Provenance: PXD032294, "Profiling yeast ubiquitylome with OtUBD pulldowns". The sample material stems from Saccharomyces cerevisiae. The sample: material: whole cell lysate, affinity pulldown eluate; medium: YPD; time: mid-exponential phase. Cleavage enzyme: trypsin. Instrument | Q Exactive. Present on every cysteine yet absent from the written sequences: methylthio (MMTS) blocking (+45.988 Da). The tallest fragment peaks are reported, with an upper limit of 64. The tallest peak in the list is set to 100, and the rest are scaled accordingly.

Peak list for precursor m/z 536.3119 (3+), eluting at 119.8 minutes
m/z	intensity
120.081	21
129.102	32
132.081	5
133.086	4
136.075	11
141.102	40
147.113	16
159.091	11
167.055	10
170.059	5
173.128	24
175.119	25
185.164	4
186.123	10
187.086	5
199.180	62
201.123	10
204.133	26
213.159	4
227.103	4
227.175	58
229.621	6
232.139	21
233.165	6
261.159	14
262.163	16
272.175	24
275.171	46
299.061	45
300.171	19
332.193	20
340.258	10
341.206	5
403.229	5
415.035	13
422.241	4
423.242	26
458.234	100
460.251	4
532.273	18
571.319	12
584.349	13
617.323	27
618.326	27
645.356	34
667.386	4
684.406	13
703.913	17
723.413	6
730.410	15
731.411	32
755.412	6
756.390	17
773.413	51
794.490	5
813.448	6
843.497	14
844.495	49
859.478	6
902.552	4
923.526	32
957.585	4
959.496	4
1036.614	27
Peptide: TVNRLPIELIPEGR
Match probability: 0.99
PTMs: none
Calculated monoisotopic mass: 1605.9202 Da
Precursor mass error: -4.0 ppm
Bonds covered: 9 of 13
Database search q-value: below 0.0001
Observed mass: 1605.914 Da
Order taken from the database: T1-V2, N3-L5, P11-E12
Matched peaks: 458.23 [y4], 923.53 [b8], 1036.61 [b9], 175.12 [y1], 173.13 [a2], 232.14 [y2], 703.91 [y12^2+], 584.35 [b5], 684.41 [y6], 571.32 [y5], 201.12 [b2], 813.45 [y7], 229.62 [y4^2+], 341.21 [b6^2+], 794.49 [b7], 667.39 [y6-17]
Another precursor seems to contribute: ILILGLDGAGK (2+), giving 147.11 [y1], 204.13 [y2], 227.18 [b2], 275.17 [y3], 332.19 [y4], 340.26 [b3], 617.32 [y7], 730.41 [y8], 843.50 [y9]